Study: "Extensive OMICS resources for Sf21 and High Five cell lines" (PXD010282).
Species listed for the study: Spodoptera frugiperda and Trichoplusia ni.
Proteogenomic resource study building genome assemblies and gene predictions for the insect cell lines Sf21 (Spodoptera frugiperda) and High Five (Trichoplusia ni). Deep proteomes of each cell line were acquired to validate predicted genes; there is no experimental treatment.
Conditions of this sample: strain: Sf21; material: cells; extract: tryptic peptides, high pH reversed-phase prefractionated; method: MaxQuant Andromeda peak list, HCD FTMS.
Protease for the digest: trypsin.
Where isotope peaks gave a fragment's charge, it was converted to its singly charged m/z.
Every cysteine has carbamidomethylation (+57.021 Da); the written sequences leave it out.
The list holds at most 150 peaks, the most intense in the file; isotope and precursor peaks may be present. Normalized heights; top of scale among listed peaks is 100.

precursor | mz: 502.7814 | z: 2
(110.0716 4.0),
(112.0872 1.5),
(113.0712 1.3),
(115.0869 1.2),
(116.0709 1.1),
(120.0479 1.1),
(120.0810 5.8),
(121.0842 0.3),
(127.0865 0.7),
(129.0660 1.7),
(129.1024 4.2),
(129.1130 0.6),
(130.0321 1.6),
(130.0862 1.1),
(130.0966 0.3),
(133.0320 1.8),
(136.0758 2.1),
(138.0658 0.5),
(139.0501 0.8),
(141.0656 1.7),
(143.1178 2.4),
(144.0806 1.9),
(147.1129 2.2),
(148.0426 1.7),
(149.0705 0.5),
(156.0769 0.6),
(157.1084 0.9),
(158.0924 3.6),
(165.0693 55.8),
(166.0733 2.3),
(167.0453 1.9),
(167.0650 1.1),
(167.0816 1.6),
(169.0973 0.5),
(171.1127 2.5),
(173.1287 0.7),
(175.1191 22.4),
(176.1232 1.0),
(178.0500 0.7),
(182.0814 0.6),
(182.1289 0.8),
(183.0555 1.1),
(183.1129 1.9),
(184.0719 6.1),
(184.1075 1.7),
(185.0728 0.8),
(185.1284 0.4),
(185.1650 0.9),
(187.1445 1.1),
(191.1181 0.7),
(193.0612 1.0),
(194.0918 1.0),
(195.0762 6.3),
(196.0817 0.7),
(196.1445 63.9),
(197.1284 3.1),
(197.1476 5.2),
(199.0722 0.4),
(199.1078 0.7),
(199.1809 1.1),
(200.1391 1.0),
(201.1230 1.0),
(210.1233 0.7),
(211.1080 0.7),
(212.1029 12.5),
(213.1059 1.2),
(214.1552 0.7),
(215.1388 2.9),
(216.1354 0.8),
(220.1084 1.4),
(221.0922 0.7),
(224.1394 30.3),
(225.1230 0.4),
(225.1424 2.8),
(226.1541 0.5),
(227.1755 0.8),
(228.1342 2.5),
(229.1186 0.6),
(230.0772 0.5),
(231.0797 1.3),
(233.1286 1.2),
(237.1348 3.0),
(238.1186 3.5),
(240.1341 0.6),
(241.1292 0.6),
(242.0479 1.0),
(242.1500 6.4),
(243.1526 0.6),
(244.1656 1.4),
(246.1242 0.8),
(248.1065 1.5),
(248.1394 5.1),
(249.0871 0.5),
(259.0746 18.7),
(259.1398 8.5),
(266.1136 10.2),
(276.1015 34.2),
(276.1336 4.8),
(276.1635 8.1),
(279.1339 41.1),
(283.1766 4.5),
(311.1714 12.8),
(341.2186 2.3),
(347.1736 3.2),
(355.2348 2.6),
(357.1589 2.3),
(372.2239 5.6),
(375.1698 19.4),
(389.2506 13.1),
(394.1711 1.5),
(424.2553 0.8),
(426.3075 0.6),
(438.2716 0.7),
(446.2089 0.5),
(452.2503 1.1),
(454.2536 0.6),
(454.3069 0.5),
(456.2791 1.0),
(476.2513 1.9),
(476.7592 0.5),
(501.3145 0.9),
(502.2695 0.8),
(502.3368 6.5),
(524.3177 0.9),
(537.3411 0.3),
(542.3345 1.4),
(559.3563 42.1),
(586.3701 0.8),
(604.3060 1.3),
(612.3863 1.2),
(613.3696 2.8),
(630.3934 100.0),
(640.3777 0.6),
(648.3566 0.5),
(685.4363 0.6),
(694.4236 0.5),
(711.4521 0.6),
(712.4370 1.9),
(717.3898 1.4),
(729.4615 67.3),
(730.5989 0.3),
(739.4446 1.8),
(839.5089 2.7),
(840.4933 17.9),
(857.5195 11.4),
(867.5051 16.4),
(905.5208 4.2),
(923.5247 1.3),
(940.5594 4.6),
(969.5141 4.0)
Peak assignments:
ion	m/z
R-NH3 immonium	112.0872
a1	120.0479
AG internal	129.0660
R immonium	129.1130
VA-CO internal	143.1178
y1-H2O	157.1084
y1-NH3	158.0924
VA internal	171.1127
y1	175.1191
y1 13C	176.1232
LT-CO internal	187.1445
LT-H2O internal	197.1284
LL-CO internal	199.1809
QV-CO internal	200.1391
b2-CH4SO	212.1029
b2-CH4SO 13C	213.1059
LT internal	215.1388
LL internal	227.1755
QV internal	228.1342
AGL internal	242.1500
AGL internal 13C	243.1526
a2	248.1065
b2-NH3	259.0746
y2-NH3	259.1398
b2	276.1015
y2	276.1635
b3-CH4SO	311.1714
VAGL internal	341.2186
a3	347.1736
AGLL internal	355.2348
b3-H2O	357.1589
y3-NH3	372.2239
b3	375.1698
y3	389.2506
b4	446.2089
y5-NH3	542.3345
y5	559.3563
y6-H2O	612.3863
y6-NH3	613.3696
y6	630.3934
y7-H2O	711.4521
y7-NH3	712.4370
y7	729.4615
y8-H2O	839.5089
y8-NH3	840.4933
y8	857.5195
Sequence: M(+15.99)QVAGLLTR - confident, 99%
Modifications: oxidation on M1; Elemental formula: C42H77N13O13S; Calculated mass: 1003.5485 Da; Bond coverage: 7 of 8; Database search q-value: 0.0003; Observed mass: 1003.548 Da; Order not fixed by the main ion series: G5-L6